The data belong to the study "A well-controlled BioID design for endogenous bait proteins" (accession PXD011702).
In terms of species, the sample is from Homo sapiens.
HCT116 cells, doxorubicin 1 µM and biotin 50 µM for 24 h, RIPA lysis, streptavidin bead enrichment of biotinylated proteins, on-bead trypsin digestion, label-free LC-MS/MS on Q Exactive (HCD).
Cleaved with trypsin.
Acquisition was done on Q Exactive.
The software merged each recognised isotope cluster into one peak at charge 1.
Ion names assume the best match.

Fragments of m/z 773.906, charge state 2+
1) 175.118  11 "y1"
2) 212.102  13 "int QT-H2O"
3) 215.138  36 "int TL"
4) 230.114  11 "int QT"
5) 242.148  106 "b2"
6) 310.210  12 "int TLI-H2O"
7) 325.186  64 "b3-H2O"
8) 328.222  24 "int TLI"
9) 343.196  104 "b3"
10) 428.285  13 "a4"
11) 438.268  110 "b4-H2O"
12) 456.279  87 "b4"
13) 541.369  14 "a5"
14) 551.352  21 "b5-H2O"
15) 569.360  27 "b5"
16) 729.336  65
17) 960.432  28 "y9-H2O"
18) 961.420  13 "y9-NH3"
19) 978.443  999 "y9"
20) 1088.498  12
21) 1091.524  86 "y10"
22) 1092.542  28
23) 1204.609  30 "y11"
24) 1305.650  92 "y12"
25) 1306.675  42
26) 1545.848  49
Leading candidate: IQTLIPTSSETNSR (high)
Modifications: none | Chemical formula: C64H111N19O25 | Bond coverage: 5 of 13 | Taxon: Homo sapiens | Specificity: one end was not made by the enzyme | Order not shown by the fragments: I1-Q2, P6-S13